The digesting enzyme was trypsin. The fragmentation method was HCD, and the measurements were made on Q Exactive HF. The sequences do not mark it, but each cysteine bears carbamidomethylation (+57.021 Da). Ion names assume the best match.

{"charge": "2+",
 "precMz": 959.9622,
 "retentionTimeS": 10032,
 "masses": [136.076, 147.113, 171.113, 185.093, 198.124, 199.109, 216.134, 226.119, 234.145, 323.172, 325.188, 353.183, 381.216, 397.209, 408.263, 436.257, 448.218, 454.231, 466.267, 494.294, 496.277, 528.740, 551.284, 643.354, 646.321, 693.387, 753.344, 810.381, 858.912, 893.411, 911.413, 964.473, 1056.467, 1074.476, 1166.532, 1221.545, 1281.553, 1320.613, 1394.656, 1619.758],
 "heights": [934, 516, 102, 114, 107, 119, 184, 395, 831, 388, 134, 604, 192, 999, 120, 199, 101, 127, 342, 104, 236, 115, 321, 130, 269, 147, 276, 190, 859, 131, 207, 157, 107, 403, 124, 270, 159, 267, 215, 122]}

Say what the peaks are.
136.08 Y immonium
147.11 y1
171.11 TP-28 internal
185.09 b2-18
198.12 PQ-28 internal
199.11 TP internal
216.13 y2-18
226.12 PQ internal
234.15 y2
323.17 PPQ internal
397.21 b4
436.26 PPQL internal
454.23 PQLD internal
496.28 y4
551.28 PPQLD internal
643.35 y5
753.34 y13-17(2+)
810.38 y14(2+)
858.91 y15(2+)
964.47 y8
1166.53 y10
1281.55 y11
1394.66 y12
1619.76 y14

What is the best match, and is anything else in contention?
TTPPQLDSDGTYFVYSK [99%]

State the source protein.
IgG constant region (A0A291NHF4), residues 311 to 327 (other genes whose proteins hold it: 12).

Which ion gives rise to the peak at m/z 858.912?
Assignment for m/z 858.912: y15(2+), i.e. the last 15 residues (PPQLDSDGTYFVYSK), charge 2+.

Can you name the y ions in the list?
y1, y2, y4, y5, y8, y10, y11, y12, y14 and y15.